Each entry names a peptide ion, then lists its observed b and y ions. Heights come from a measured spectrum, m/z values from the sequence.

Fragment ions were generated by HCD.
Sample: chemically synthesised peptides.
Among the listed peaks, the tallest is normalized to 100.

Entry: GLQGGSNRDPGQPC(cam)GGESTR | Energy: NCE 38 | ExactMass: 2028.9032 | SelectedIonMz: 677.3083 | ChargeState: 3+
# m/z	Relative intensity %	Ion
171.113	17	b2
175.119	10	y1
276.167	3	y2
299.171	5	b3
356.193	2	b4
363.199	11	y3
383.661	3	y7^2+
432.187	40	y8^2+
491.739	1	b10^2+
492.241	2	y4
520.249	1	b11^2+
549.263	6	y5
573.254	1	y11^2+
584.279	2	b12^2+
606.284	35	y6
708.818	1	y13^2+
741.331	2	b15^2+
765.839	4	y14^2+
766.315	34	y7
770.390	2	b8
809.355	6	y15^2+
834.363	1	b17^2+
837.866	14	y16^2+
863.368	100	y8
866.377	61	y17^2+
885.417	13	b9
930.406	11	y18^2+
991.426	2	y9
1039.492	7	b11
1048.448	3	y10
1145.500	23	y11
1167.550	11	b12
1260.527	1	y12

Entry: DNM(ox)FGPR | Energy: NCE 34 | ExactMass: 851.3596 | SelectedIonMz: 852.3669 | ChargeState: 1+
# m/z	Relative intensity %	Ion
175.119	100	y1
230.077	60	b2
272.172	55	y2
329.193	63	y3
377.113	95	b3
476.262	89	y4
737.340	97	y6

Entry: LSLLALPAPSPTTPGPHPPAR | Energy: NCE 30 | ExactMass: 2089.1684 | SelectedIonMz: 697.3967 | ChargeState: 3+
# m/z	Relative intensity %	Ion
175.119	2	y1
201.123	6	b2
246.156	1	y2
314.207	14	b3
343.209	2	y3
366.201	1	y7^2+
414.727	4	y8^2+
427.292	5	b4
440.262	19	y4
465.251	2	y9^2+
498.329	24	b5
564.301	27	y11^2+
607.817	5	y12^2+
611.413	6	b6
656.344	85	y13^2+
674.373	2	y6
691.862	16	y14^2+
731.395	5	y7
740.389	100	y15^2+
796.931	16	y16^2+
828.448	22	y8
832.449	6	y17^2+
888.991	2	y18^2+
929.495	3	y9
1030.543	2	y10
1127.596	11	y11
1214.628	3	y12
1311.680	7	y13
1382.718	2	y14
1479.770	1	y15

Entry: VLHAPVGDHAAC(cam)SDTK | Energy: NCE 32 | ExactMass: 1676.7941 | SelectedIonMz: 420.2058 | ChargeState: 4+
# m/z	Relative intensity %	Ion
147.113	28	y1
175.613	2	b3^2+
211.132	1	b4^2+
213.160	2	b2
248.160	100	y2
259.658	7	b5^2+
309.500	3	b9^3+
333.179	4	b10^3+
350.219	49	b3
363.187	8	y3
421.256	39	b4
445.195	19	y8^2+
450.219	13	y4
463.746	10	b9^2+
489.221	8	y14^3+
499.264	9	b10^2+
502.709	4	y9^2+
518.309	12	b5
526.916	3	y15^3+
531.219	34	y10^2+
534.783	5	b11^2+
580.754	11	y11^2+
610.250	20	y5
629.280	25	y12^2+
664.799	15	y13^2+
681.287	34	y6
752.324	34	y7
789.425	4	b8
889.383	6	y8
1004.410	1	y9
1061.432	7	y10
1160.500	2	y11

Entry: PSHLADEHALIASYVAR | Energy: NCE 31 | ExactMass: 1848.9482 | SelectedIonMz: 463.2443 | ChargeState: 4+
# m/z	Relative intensity %	Ion
173.116	3	y3^2+
175.119	23	y1
185.092	3	b2
246.156	49	y2
254.648	7	y4^2+
296.472	3	b8^3+
320.151	6	b9^3+
322.151	5	b3
345.224	84	y3
357.845	8	b10^3+
435.235	7	b4
444.204	41	b8^2+
479.723	100	b9^2+
506.272	2	b5
508.288	35	y4
536.265	80	b10^2+
592.807	37	b11^2+
595.320	32	y5
615.336	6	y11^2+
621.299	7	b6
628.325	19	b12^2+
666.357	11	y6
671.841	7	b13^2+
750.342	6	b7
779.441	2	y7
958.438	4	b9
1071.522	5	b10

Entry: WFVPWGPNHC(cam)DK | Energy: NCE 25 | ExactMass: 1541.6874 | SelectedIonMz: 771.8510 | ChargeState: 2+
# m/z	Relative intensity %	Ion
147.113	2	y1
262.140	1	y2
334.155	79	b2
422.170	2	y3
433.223	25	b3
507.217	3	y8^2+
530.276	1	b4
555.743	54	y9^2+
559.229	1	y4
605.277	32	y10^2+
678.811	2	y11^2+
716.355	1	b5
770.325	6	y6
773.377	1	b6
827.346	12	y7
1013.426	5	y8
1110.479	100	y9
1121.532	1	b9
1209.547	10	y10
1356.615	1	y11
1396.589	1	b11

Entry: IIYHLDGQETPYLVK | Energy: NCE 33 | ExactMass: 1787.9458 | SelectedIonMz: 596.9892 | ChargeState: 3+
# m/z	Relative intensity %	Ion
147.113	28	y1
227.175	27	b2
246.181	28	y2
310.194	32	y5^2+
359.265	22	y3
360.718	6	y6^2+
378.208	2	b6^2+
390.239	1	b3
406.719	2	b7^2+
470.748	4	b8^2+
522.329	14	y4
527.298	20	b4
535.269	3	b9^2+
585.793	2	b10^2+
619.381	100	y5
634.320	1	b11^2+
640.382	11	b5
700.364	20	y12^2+
715.851	1	b12^2+
720.429	33	y6
755.409	12	b6
772.393	1	b13^2+
781.896	14	y13^2+
812.430	11	b7
821.927	1	b14^2+
838.438	7	y14^2+
849.472	22	y7
940.489	20	b8
977.530	1	y8
1034.552	6	y9
1069.531	13	b9
1149.579	9	y10
1170.579	3	b10
1262.663	10	y11
1399.722	1	y12
1430.695	1	b12

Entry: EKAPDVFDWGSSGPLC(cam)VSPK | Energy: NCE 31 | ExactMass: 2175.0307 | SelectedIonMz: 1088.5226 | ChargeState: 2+
# m/z	Relative intensity %	Ion
147.113	7	y1
244.166	30	y2
258.145	10	b2
329.182	28	b3
331.198	32	y3
430.266	5	y4
541.262	4	b5
590.297	13	y5
640.330	8	b6
787.398	8	b7
800.433	10	y7
857.455	16	y8
902.425	7	b8
924.435	9	y17^2+
944.487	12	y9
959.954	4	y18^2+
1031.519	11	y10
1088.541	100	y11
1274.620	27	y12
1389.647	18	y13
1536.715	19	y14
1586.749	3	b15
1635.784	4	y15
1847.863	10	y17